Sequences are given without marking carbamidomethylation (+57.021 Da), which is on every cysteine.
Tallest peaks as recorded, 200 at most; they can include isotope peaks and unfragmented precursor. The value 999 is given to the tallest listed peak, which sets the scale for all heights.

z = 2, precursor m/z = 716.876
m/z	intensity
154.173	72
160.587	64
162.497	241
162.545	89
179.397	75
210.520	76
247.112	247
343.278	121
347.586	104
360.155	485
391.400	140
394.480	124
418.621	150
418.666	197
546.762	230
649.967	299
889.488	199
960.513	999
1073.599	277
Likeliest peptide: DPFLAELLHSYK
Assignment confidence: very likely
Molecular formula: C68H101N15O19; Calculated monoisotopic mass: 1431.7398 Da; Explained intensity: 47%; Stretches of unproven order: D1-F3, E6-K12
Explained peaks: {"960.513": "y8", "360.155": "b3", "1073.599": "y9", "889.488": "y7"}

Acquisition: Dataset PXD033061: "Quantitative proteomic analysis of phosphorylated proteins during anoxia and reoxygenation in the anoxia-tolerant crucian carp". Sample source (organism): Carassius carassius. Digestion protease: trypsin. Data acquired on Q Exactive.